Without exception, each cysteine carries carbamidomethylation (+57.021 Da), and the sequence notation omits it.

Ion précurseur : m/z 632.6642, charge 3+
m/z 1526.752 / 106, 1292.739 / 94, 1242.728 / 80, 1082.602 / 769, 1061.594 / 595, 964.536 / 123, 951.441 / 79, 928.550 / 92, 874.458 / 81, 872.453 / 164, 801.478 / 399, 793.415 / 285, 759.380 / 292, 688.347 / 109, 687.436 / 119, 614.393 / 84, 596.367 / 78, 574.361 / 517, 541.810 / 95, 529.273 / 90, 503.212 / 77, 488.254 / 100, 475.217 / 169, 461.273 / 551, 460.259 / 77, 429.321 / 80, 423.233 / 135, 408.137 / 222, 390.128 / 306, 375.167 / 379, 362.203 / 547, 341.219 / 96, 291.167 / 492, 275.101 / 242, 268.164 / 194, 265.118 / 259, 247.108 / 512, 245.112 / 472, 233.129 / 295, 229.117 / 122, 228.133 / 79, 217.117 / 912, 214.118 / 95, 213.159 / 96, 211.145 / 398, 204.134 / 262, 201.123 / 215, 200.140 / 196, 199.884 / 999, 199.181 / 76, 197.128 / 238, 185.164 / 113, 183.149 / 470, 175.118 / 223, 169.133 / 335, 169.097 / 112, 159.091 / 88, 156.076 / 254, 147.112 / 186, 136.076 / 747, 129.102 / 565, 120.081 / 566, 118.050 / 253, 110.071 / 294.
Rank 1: EYDLVNTPYNLLVASGK 99%
Mods: none | Molecular formula: C86H134N20O28 | Monoisotopic mass: 1894.9676 Da | Intensity explained: 39% | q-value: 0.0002 | Precursor neutral mass: 1894.971 Da | Order taken from the database: E1-D3, L4-T7
Explained peaks: 147.112 = y1; 204.134 = y2; 291.167 = y3; 362.203 = y4; 461.273 = y5; 574.361 = y6; 687.436 = y7; 801.478 = y8; 964.536 = y9; 1061.594 = y10; 408.137 = b3; 129.102 = y1-H2O; 275.101 = b2-H2O; 390.128 = b3-H2O; 503.212 = b4-H2O; 265.118 = a2; 341.219 = int NLL; 375.167 = int PYN; 136.076 = imm Y

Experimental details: Sampled organism(s): Apis mellifera. Digestion: trypsin. Spectra from Q Exactive.